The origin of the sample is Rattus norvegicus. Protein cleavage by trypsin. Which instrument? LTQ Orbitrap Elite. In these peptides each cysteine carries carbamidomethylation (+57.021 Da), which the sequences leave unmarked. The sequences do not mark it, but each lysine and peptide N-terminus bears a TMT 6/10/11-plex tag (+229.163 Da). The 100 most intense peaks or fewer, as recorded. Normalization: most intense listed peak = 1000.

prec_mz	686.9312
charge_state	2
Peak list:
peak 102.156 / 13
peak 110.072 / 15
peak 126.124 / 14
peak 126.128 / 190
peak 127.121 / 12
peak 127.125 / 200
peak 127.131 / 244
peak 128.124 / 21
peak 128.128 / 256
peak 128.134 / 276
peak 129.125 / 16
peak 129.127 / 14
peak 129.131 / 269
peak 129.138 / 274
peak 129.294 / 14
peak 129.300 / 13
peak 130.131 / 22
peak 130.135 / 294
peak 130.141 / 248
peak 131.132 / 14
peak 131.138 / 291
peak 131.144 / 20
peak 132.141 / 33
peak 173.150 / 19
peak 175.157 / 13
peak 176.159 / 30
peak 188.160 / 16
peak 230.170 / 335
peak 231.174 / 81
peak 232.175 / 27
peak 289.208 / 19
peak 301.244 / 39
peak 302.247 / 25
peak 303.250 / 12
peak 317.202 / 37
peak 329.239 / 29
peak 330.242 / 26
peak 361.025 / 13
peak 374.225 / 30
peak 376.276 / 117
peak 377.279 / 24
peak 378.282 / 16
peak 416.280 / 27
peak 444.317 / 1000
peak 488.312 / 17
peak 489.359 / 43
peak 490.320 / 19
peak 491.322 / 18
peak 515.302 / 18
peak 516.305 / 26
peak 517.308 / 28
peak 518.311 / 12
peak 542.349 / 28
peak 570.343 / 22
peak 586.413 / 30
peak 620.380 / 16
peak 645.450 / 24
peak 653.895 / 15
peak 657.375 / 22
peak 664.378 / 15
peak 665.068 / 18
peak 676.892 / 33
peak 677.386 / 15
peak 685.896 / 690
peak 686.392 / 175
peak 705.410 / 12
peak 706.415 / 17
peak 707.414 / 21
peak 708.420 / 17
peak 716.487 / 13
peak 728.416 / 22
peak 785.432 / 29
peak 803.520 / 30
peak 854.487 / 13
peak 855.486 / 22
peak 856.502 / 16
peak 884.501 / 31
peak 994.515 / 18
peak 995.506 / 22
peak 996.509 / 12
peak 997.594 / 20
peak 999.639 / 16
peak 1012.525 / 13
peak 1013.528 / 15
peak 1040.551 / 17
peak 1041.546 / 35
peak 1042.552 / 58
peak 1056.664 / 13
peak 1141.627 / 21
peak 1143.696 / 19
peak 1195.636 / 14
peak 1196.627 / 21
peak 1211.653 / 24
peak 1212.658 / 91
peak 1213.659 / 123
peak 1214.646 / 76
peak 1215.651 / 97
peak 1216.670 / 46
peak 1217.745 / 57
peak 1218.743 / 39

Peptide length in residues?
Residues: 10.

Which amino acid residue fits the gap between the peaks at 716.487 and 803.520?
The difference is 87.033, which corresponds to serine (S), residue mass 87.032.

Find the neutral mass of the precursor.
1371.848 Da, the result of (m/z minus 1.00728) times 2.

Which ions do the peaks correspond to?
230.17 [whole tag]; 130.14 [reporter]; 131.14 [reporter]; 128.13 [reporter]; 129.14 [reporter]; 129.13 [reporter]; 128.13 [reporter]; 130.14 [reporter]; 127.13 [reporter]; 127.13 [reporter]; 126.13 [reporter]; 376.28 [y1]; 231.17 [whole tag isotope]; 489.36 [y2]; 317.20 [b1]; 132.14 [reporter isotope]; 884.50 [b8]; 803.52 [y6]; 374.23 [b2]; 785.43 [b7]; 542.35 [a4]; 232.18 [whole tag 2nd isotope]; 645.45 [y4]; 377.28 [y1 isotope]; 728.42 [b6]; 657.38 [b5]; 570.34 [b4]; 130.13 [reporter]; 128.12 [reporter]; 131.14 [reporter]; 997.59 [b9]; 289.21 [a1]; 129.13 [reporter]; 999.64 [y8]; 129.13 [reporter]; 131.13 [reporter]; 126.12 [reporter]; 716.49 [y5]; 1056.66 [y9]; 127.12 [reporter]

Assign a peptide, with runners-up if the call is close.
{"SGPVSAGVIK": 0.99}

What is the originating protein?
Ectonucleotide pyrophosphatase/phosphodiesterase family member 3 (Enpp3, P97675), residues 332 to 341 (other genes whose proteins hold it: 1).

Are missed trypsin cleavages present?
No site was missed.

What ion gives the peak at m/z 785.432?
At m/z 785.432 the ion is b7, which denotes the first 7 residues (SGPVSAG), charge 1+.

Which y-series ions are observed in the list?
y1, y2, y4, y5, y6, y8 and y9.